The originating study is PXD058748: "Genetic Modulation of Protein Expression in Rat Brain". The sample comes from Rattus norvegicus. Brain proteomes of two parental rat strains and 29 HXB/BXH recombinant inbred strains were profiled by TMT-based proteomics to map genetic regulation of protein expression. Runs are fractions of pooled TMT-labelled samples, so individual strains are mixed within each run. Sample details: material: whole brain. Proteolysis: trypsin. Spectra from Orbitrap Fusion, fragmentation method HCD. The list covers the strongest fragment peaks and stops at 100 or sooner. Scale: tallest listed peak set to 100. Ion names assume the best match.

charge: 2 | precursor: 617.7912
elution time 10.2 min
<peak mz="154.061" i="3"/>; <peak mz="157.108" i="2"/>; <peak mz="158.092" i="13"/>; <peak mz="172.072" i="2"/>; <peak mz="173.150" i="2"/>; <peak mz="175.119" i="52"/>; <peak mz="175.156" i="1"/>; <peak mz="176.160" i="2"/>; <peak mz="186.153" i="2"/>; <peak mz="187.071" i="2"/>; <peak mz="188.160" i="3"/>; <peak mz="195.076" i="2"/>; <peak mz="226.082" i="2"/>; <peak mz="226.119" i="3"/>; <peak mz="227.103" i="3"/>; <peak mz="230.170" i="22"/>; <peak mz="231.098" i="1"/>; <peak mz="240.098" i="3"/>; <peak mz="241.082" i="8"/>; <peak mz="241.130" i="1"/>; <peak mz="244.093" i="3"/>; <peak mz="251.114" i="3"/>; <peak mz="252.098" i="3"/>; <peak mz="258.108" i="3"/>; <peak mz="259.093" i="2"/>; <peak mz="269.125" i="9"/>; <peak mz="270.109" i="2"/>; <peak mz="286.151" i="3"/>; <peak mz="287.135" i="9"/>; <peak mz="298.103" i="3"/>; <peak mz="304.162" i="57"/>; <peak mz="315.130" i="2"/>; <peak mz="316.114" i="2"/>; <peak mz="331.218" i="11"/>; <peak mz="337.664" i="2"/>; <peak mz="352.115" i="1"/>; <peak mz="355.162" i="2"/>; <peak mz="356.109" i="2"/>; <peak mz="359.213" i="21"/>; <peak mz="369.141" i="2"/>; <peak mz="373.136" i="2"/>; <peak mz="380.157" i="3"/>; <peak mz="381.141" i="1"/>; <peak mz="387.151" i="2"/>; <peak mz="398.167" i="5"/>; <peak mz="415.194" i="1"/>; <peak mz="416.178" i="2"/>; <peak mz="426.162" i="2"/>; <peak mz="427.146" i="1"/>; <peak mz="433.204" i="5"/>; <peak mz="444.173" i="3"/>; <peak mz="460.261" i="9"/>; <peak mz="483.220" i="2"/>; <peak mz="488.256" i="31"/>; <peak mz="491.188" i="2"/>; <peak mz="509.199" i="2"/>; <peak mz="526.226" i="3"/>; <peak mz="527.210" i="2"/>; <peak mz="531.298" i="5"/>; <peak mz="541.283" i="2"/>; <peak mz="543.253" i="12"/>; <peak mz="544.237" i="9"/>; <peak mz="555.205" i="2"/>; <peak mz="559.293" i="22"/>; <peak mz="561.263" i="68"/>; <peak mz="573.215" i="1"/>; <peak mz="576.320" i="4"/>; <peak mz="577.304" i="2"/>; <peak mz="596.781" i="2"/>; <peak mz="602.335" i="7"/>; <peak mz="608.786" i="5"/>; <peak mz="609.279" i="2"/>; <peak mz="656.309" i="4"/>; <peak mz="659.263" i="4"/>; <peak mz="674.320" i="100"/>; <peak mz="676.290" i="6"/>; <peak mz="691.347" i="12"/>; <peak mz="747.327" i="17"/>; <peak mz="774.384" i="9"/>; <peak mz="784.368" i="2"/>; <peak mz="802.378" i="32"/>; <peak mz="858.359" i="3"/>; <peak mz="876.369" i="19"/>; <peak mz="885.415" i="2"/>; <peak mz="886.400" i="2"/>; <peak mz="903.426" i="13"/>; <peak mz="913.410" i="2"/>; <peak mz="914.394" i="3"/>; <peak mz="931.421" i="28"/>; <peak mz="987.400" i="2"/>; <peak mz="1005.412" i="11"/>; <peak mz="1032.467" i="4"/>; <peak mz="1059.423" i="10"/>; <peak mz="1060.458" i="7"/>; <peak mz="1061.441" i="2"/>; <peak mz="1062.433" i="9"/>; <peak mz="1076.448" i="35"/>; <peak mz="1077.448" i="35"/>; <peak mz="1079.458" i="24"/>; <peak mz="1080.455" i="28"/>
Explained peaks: y1-H2O at 157.11; y1-NH3 at 158.09; y1 at 175.12; internal AD at 187.07; cleaved tag at 230.17; internal EE-CO at 231.10; internal QE-H2O at 240.10; internal EE-H2O at 241.08; internal DQ at 244.09; internal QE at 258.11; internal EE at 259.09; y2-H2O at 286.15; y2-NH3 at 287.14; internal EAD-H2O at 298.10; y2 at 304.16; internal ADQ at 315.13; internal EAD at 316.11; a1 at 331.22; b1 at 359.21; internal QEE-H2O at 369.14; internal DQE at 373.14; internal QEE at 387.15; y3-H2O at 415.19; y3-NH3 at 416.18; y3 at 433.20; internal EADQ at 444.17; a2 at 460.26; b2 at 488.26; a3 at 531.30; b3-H2O at 541.28; y4-H2O at 543.25; y4-NH3 at 544.24; b3 at 559.29; y4 at 561.26; precursor-H2O++ at 608.79; precursor-NH3++ at 609.28; b4-H2O at 656.31; y5-NH3 at 659.26; b4 at 674.32; y5 at 676.29; y6 at 747.33; a5 at 774.38; b5-H2O at 784.37; b5 at 802.38; y7-H2O at 858.36; y7 at 876.37; a6 at 903.43; b6-H2O at 913.41; b6-NH3 at 914.39; b6 at 931.42; a7 at 1032.47; b7 at 1060.46
Possible peptides:
#1 (tmt)-EEADQEER - high
Modifications: a TMT 6/10/11-plex tag on the N-terminus; Formula: C46[13C]4H80N13[15N]O22; Calculated mass: 1233.5676 Da; Mass error: +0.2 ppm; Bonds covered: 7 of 7; Protein match: Epsin 1 (Epn1, A0A8I6GJL1); Position in protein: 197-204; Protein's organism: Rattus norvegicus; Order taken from the database: none